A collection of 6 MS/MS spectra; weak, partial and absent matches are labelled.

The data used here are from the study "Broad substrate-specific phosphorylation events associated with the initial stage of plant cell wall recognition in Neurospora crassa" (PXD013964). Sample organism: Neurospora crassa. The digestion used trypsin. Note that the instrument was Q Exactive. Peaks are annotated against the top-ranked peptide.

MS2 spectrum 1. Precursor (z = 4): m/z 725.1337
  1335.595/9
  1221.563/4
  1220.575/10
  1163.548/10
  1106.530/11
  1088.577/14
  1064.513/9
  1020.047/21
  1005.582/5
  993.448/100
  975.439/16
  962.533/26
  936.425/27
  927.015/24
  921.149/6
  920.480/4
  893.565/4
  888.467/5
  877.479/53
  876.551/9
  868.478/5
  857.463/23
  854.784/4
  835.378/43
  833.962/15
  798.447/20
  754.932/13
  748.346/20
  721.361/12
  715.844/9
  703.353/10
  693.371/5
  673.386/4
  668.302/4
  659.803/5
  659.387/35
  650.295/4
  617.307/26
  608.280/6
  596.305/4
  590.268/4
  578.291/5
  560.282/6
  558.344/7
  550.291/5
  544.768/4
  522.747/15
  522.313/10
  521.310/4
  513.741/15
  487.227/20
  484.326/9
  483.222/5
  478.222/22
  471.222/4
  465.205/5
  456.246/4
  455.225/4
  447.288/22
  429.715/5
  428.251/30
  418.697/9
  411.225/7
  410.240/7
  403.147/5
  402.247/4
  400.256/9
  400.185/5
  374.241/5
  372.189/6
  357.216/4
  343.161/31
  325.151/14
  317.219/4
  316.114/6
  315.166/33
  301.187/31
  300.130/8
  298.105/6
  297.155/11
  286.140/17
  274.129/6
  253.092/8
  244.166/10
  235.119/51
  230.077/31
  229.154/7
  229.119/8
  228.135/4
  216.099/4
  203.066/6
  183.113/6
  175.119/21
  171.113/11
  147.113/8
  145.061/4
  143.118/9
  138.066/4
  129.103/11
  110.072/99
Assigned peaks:
* 175.119 = y1
* 484.326 = y4
* 893.565 = y8
* 447.288 = y8(2+)
* 754.932 = y14(2+)
* 798.447 = y15(2+)
* 833.962 = y16(2+)
* 877.479 = y17(2+)
* 927.015 = y18(2+)
* 962.533 = y19(2+)
* 1020.047 = y20(2+)
* 1088.577 = y21(2+)
* 920.480 = y27(3+)
* 235.119 = b2
* 608.280 = b6
* 721.361 = b7
* 429.715 = b8(2+)
* 487.227 = b9(2+)
* 325.151 = b9(3+)
* 522.747 = b10(2+)
* 1005.582 = y9-17
* 868.478 = y17-18(2+)
* 590.268 = b6-18
* 703.353 = b7-18
* 478.222 = b9-18(2+)
* 513.741 = b10-18(2+)
* 693.371 = a7
* 216.099 = int ASG
* 286.140 = int DAV
* 343.161 = int PTGS
* 471.222 = int PTGSQ
* 110.072 = imm(H)
Candidate peptides:
1. HPTGSQIHDAVSASGTTNLEGPVRPVIR via the M+1 peak, 99%
Backbone bonds with an ion: 14 of 27

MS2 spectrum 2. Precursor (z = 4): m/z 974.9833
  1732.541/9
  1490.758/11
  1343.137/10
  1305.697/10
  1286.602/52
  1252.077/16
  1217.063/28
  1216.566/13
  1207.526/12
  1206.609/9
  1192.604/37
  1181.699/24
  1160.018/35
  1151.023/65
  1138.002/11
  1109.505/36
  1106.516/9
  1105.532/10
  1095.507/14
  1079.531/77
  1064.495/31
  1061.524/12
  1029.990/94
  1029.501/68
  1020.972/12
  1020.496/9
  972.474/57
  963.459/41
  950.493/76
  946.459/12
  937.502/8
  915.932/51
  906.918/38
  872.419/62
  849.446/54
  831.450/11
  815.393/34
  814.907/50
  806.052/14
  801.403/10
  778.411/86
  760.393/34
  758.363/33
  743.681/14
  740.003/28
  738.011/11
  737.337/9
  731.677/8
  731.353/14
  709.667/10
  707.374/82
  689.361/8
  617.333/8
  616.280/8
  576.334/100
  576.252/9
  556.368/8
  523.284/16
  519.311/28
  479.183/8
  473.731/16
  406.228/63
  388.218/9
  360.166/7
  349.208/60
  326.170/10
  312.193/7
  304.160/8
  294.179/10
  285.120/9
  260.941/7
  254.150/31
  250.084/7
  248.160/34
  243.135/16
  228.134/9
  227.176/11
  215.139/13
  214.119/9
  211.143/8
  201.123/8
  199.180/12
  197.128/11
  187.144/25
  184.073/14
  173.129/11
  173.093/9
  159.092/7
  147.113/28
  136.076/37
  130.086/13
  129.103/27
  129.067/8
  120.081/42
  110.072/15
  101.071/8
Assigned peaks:
* 147.113 = y1
* 248.160 = y2
* 349.208 = y3
* 406.228 = y4
* 519.311 = y5
* 576.334 = y6
* 707.374 = y7
* 778.411 = y8
* 849.446 = y9
* 950.493 = y10
* 1079.531 = y11
* 1192.604 = y12
* 1305.697 = y13
* 760.393 = b8
* 946.459 = b10
* 473.731 = b10(2+)
* 1206.609 = b12
* 758.363 = b15(2+)
* 814.907 = b16(2+)
* 872.419 = b17(2+)
* 915.932 = b18(2+)
* 972.474 = b19(2+)
* 1029.501 = b20(2+)
* 1109.505 = b21(2+)
* 740.003 = b21(3+)
* 1160.018 = b22(2+)
* 1216.566 = b23(2+)
* 1252.077 = b24(2+)
* 129.103 = y1-18
* 130.086 = y1-17
* 388.218 = y4-18
* 689.361 = y7-18
* 831.450 = y9-18
* 1061.524 = y11-18
* 906.918 = b18-18(2+)
* 963.459 = b19-18(2+)
* 1020.496 = b20-18(2+)
* 1020.972 = b20-17(2+)
* 1151.023 = b22-18(2+)
* 1286.602 = b25-18(2+)
* 1343.137 = b26-18(2+)
* 173.093 = int TA
* 173.129 = int SL-28
* 187.144 = int TL-28
* 197.128 = int TL-18
* 199.180 = int LL-28
* 201.123 = int SL
* 215.139 = int TL
* 227.176 = int LL
* 228.134 = int LN
* 243.135 = int EL
* 110.072 = imm(H)
* 120.081 = imm(F)
* 1217.063 = b23(2+) isotope
Candidate peptides:
1. RTGTSSGLGELFDHGIDSLNC(+57.02)TLASLLETAAMGLGTTK via the M+2 peak, 95%
Backbone bonds with an ion: 26 of 37

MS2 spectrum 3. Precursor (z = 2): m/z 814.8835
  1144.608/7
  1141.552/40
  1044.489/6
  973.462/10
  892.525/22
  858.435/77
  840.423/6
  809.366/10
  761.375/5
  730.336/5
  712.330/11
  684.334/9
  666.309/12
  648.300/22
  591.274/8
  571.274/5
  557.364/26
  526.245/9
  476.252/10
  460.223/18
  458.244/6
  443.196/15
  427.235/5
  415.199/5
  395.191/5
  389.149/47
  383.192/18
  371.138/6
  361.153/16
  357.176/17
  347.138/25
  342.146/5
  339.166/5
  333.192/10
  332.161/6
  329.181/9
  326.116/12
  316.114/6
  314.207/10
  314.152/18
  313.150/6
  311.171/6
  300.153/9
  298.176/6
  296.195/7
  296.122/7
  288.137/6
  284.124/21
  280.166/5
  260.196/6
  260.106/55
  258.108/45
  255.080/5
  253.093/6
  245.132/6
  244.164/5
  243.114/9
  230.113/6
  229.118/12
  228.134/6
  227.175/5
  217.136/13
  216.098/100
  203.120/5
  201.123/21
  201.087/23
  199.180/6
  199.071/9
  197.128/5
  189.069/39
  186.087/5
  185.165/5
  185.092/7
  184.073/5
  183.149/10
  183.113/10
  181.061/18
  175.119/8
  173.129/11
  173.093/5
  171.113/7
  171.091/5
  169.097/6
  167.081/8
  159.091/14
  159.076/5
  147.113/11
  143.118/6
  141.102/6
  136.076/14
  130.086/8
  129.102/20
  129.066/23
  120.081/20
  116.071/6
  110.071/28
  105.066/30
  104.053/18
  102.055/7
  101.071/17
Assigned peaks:
* 147.113 = y1
* 333.192 = y2
* 476.252 = y3
* 591.274 = y4
* 648.300 = y5
* 761.375 = y6
* 858.435 = y7
* 973.462 = y8
* 1044.489 = y9
* 1141.552 = y10
* 571.274 = y10(2+)
* 189.069 = b2
* 260.106 = b3
* 389.149 = b4
* 129.102 = y1-18
* 130.086 = y1-17
* 458.244 = y3-18
* 840.423 = y7-18
* 371.138 = b4-18
* 361.153 = a4
* 258.108 = int GAE
* 284.124 = int PAD
* 300.153 = int AEV
* 316.114 = int GDE(+14.02)
* 357.176 = int GAEV
* 383.192 = int VPAD
* 712.330 = int PLGDE(+14.02)W
* 102.055 = imm(E)
* 104.053 = imm(M)
* 159.091 = imm(W)
Candidate peptides:
1. MGAEVPADPLGDE(+14.02)WK, 90%
Backbone bonds with an ion: 13 of 14

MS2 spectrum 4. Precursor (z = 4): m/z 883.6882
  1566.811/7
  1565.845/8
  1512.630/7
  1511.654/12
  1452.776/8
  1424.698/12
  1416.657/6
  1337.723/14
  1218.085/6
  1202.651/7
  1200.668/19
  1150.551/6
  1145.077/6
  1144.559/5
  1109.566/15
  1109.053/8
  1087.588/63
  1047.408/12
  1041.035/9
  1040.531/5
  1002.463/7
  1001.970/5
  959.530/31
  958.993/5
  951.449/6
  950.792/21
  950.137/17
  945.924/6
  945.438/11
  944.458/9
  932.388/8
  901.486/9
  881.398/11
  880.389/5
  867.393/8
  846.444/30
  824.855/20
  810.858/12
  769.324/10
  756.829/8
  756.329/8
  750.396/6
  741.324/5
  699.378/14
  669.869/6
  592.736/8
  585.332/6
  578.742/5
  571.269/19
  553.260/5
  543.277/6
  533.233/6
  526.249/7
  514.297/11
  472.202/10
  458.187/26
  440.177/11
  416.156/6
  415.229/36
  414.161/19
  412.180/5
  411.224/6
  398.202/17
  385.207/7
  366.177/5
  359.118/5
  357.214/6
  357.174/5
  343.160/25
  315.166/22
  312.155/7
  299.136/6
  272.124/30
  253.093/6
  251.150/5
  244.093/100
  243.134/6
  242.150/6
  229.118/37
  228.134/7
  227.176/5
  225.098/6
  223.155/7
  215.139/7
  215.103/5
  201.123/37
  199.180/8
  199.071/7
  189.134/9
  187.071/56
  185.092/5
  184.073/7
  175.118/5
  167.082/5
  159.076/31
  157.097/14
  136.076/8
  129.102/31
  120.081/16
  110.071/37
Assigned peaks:
* 175.118 = y1
* 415.229 = y3
* 514.297 = y4
* 585.332 = y5
* 699.378 = y6
* 846.444 = y7
* 959.530 = y8
* 1087.588 = y9
* 1200.668 = y10
* 1337.723 = y11
* 1565.845 = y13
* 901.486 = y15(2+)
* 958.993 = y16(2+)
* 1040.531 = y17(2+)
* 1109.053 = y18(2+)
* 1424.698 = y24(2+)
* 950.137 = y24(3+)
* 187.071 = b2
* 244.093 = b3
* 343.160 = b4
* 458.187 = b5
* 571.269 = b6
* 398.202 = y3-17
* 440.177 = b5-18
* 553.260 = b6-18
* 159.076 = a2
* 315.166 = a4
* 543.277 = a6
* 129.102 = int GV-28
* 157.097 = int GV
* 167.082 = int PS-18
* 185.092 = int PS
* 199.180 = int II-28
* 201.123 = int DI-28
* 215.103 = int VD
* 223.155 = int HI-28
* 225.098 = int DH-28
* 227.176 = int II
* 228.134 = int AGV
* 229.118 = int DI
* 242.150 = int IQ
* 251.150 = int HI
* 253.093 = int DH
* 272.124 = int GVD
* 299.136 = int PSN
* 366.177 = int LDH
* 385.207 = int GVDI
* 411.224 = int AVPE(+14.02)
* 414.161 = int PSND
* 416.156 = int HYD
* 110.071 = imm(H)
* 120.081 = imm(F)
* 136.076 = imm(Y)
* 1041.035 = y17(2+) isotope
Candidate peptides:
1. DAGVDIIPSNDFAHYDHVLDHIQLFNAVPE(+14.02)R, 80%
2. DAGVDIIPSNDFAHYDHVLDHIQLFNAVPER(+14.02), 10%

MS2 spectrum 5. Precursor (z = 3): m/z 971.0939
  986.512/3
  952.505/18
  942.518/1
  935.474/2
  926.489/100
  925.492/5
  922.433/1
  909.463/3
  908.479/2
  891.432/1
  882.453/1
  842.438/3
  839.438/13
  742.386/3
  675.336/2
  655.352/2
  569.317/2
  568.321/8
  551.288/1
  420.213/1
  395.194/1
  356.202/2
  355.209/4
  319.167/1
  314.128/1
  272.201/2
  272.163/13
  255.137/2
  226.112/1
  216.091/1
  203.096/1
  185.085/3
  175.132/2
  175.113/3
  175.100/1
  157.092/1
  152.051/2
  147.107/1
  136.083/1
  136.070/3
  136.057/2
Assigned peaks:
* 568.321 = y5
* 655.352 = y6
* 742.386 = y7
* 839.438 = y8
* 986.512 = y9
* 356.202 = y3-18
Candidate peptides:
1. TTENGT(+79.97)PTPSAHQTSNGYFPSSPPAQR via the M+1 peak, 15%
2. TTENGTPTPSAHQTS(+79.97)NGYFPSSPPAQR via the M+1 peak, 10%
3. TTENGTPT(+79.97)PSAHQTSNGYFPSSPPAQR via the M+1 peak, 10%
4. TTENGTPTPSAHQTSNGY(+79.97)FPSSPPAQR via the M+1 peak, 5%

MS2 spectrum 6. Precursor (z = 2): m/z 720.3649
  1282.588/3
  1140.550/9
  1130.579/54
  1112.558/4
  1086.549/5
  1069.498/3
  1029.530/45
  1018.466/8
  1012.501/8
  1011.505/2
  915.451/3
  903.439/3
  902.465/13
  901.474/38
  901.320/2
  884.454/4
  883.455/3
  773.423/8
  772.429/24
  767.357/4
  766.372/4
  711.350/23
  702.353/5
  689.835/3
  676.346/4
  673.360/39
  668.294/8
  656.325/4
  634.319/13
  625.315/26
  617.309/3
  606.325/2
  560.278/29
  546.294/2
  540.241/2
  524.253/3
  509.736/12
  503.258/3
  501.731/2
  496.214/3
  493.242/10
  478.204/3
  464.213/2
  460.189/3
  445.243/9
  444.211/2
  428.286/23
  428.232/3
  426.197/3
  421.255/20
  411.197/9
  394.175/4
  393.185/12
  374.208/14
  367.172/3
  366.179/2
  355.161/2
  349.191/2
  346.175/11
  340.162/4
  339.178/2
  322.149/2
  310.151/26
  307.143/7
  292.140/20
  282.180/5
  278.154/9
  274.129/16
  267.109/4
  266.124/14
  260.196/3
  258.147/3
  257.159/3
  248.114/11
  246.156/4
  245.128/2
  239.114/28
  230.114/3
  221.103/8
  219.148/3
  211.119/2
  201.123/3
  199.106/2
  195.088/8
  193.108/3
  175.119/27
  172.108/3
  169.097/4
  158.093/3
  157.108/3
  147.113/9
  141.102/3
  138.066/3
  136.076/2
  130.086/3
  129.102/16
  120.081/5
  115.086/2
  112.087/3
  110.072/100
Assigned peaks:
* 175.119 = y1
* 503.258 = y4
* 560.278 = y5
* 673.360 = y6
* 772.429 = y7
* 901.474 = y8
* 1029.530 = y9
* 1130.579 = y10
* 634.319 = y11(2+)
* 310.151 = b3
* 411.197 = b4
* 668.294 = b6
* 767.357 = b7
* 157.108 = y1-18
* 158.093 = y1-17
* 656.325 = y6-17
* 883.455 = y8-18
* 884.454 = y8-17
* 1011.505 = y9-18
* 1012.501 = y9-17
* 1112.558 = y10-18
* 625.315 = y11-18(2+)
* 292.140 = b3-18
* 393.185 = b4-18
* 711.350 = parent-18(2+)
* 211.119 = int TH-28
* 221.103 = int TH-18
* 230.114 = int TQ
* 239.114 = int TH
* 322.149 = int THT-18
* 340.162 = int THT
* 367.172 = int HTQ
* 496.214 = int HTQE
* 110.072 = imm(H)
* 112.087 = imm(R-17)
Candidate peptides:
1. ATHTQEVLGE(+14.02)QGR, 65%
2. ATHTQEVLGEQGR(+14.02), 15%